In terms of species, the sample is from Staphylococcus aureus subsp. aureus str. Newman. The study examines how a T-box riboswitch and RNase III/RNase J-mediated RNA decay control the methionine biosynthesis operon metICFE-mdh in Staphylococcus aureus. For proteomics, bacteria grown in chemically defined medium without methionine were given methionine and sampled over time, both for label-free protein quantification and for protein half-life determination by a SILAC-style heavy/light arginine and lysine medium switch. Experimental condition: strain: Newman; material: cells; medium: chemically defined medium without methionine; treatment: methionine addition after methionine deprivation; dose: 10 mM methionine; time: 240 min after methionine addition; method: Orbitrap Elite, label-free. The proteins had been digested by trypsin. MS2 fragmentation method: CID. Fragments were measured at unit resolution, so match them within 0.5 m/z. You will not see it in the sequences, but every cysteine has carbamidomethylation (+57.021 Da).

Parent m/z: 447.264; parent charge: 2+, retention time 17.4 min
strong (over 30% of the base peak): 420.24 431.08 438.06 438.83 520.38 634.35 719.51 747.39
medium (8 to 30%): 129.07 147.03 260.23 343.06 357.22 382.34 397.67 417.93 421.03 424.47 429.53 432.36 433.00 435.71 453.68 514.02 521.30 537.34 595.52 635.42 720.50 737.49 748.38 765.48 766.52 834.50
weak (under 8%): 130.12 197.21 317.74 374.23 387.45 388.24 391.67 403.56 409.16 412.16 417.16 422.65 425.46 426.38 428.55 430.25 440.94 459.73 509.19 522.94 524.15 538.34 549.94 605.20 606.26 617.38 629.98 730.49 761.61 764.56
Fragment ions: {"147.03": "y1+", "260.23": "y2+", "374.23": "y3+", "537.34": "y4+", "737.49": "y6+", "357.22": "b3+", "520.38": "b4+", "634.35": "b5+", "747.39": "b6+", "617.38": "b5-NH3+", "730.49": "b6-NH3+", "129.07": "a1+ or y1-H2O+", "438.06": "p-H2O++", "521.30": "b4+ M+1", "635.42": "b5+ M+1", "748.38": "b6+ M+1"}
Best match: RSIYNLK
ID confidence: almost certain
Mods: none | Elemental formula: C40H68N12O11 | Intensity explained: 41% | Bonds covered: 5 of 6 | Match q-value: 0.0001 | Protein: Uncharacterized protein (NWMN_1941, A0A0H3K9I0) | Protein positions: 21-27 | Protein's organism: Staphylococcus aureus | Stretches of unproven order: S2-I3